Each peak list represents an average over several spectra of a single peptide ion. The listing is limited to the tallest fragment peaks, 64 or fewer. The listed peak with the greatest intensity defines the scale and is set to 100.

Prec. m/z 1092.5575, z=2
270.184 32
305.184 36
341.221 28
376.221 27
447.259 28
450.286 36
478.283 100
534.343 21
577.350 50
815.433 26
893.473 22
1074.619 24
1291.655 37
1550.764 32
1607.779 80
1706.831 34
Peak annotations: 270.184 b2; 305.184 y3; 341.221 b3; 376.221 y4; 447.259 y5; 450.286 a4; 478.283 b4; 577.350 b5; 893.473 b8; 1291.655 y13; 1550.764 y15; 1607.779 y16; 1706.831 y17
Proposed peptide: (carb)-LIAHVGC(cam)VSTAESQQLAASAK
Confidence in the match: 0.90
PTMs: carbamylation on the N-terminus and carbamidomethylation on C7
Calculated monoisotopic mass: 2183.1005 Da
Backbone bonds with an ion: 9 of 20
Organism: Escherichia coli
Residues whose order the peaks leave open: L1-I2, C7-V8, S9-L16, S19-K21

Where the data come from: The sample material stems from Escherichia coli. How were the ions fragmented? By HCD.